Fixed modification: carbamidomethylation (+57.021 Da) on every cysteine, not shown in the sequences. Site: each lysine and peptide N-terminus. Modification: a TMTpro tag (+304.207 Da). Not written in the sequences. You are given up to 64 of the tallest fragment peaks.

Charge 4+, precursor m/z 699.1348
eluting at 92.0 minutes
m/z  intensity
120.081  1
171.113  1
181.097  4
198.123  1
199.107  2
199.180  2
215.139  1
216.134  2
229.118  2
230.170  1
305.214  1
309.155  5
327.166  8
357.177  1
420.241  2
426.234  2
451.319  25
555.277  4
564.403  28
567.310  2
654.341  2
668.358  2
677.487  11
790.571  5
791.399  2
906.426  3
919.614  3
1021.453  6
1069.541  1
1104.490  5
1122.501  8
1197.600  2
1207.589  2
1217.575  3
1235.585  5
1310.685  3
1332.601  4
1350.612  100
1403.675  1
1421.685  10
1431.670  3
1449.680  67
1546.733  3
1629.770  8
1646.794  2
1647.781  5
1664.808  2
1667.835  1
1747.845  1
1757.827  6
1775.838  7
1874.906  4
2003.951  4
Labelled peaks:
- y1+ +K, 451.319
- y2+ +I, 564.403
- y3+ +L, 677.487
- y4+ +L, 790.571
- y5+ +E, 919.614
- b1+ +D, 420.241
- b2+ +F, 567.310
- b3+ +S, 654.341
- b4+ +H, 791.399
- b5+ +D, 906.426
- b6+ +D, 1021.453
- b7+ +T, 1122.501
- b8+ +L, 1235.585
- b9+ +D, 1350.612
- b10+ +V, 1449.680
- b11+ +P, 1546.733
- b12+ +T, 1647.781
- b13+ +Q, 1775.838
- b14+ +V, 1874.906
- b15+ +E, 2003.951
- b7-H2O+, 1104.490
- b8-H2O+, 1217.575
- b9-H2O+, 1332.601
- b10-H2O+, 1431.670
- b12-H2O+, 1629.770
- b13-H2O+, 1757.827
- a8+, 1207.589
- a10+, 1421.685
- a13+, 1747.845
- int PT-CO, 171.113
- int PT-H2O, 181.097
- int PT, 199.107
- int TL, 215.139
- int LD, 229.118
- int PTQ-H2O, 309.155
- int PTQ, 327.166
- int QVE, 357.177
- int VPTQ, 426.234
- int PTQVE, 555.277
- int PTQVEL, 668.358
- imm. F, 120.081
- intact tag, 305.214
Top candidate: DFSHDDTLDVPTQVELLIK, 99%
Monoisotopic mass: 2792.5093 Da; Precursor error: +0.3 ppm; Share of listed intensity explained: 95%; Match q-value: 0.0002; Protein: Serine/threonine-protein kinase mTOR (Mtor, P42346); Neutral mass: 2792.510 Da; Order taken from the database: none

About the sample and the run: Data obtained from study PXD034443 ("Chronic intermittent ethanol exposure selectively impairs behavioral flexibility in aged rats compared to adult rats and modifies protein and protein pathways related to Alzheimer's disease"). The sample was prepared from Rattus norvegicus. Protease used: trypsin. Acquisition instrument: Q Exactive HF.